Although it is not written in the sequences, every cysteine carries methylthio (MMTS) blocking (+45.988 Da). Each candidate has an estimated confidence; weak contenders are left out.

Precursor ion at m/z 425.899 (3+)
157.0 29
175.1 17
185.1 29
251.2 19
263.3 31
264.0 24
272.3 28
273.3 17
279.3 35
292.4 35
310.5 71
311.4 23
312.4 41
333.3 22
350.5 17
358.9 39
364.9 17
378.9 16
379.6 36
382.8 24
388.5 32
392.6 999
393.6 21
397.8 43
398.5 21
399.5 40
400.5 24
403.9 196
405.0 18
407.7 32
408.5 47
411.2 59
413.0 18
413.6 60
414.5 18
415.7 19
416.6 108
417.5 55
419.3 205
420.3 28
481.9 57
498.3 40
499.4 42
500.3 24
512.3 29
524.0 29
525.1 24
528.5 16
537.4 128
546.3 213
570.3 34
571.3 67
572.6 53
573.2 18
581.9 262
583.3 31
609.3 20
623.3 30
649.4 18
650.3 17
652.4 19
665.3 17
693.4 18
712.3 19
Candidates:
#1 LAEHIEATVHR: confident
Modified residues: none; Monoisotopic mass: 1274.6731 Da; Explained intensity: 21%; Backbone bonds with an ion: 6 of 10; Neutral mass: 1274.675 Da
Annotated peaks: 411.2 (y3) | 512.3 (y4) | 583.3 (y5) | 481.9 (y8²⁺) | 581.9 (y10²⁺) | 185.1 (b2) | 537.4 (y9-H2O²⁺) | 546.3 (y9²⁺ or b5-H2O)

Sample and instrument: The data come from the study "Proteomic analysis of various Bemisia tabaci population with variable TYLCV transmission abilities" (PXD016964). organism=Bemisia tabaci. Sample details: material: whole adult insects; medium: cotton seedlings. Protein cleavage by trypsin. Acquisition instrument: LTQ Orbitrap Velos. Fragment tolerance: 0.5 m/z.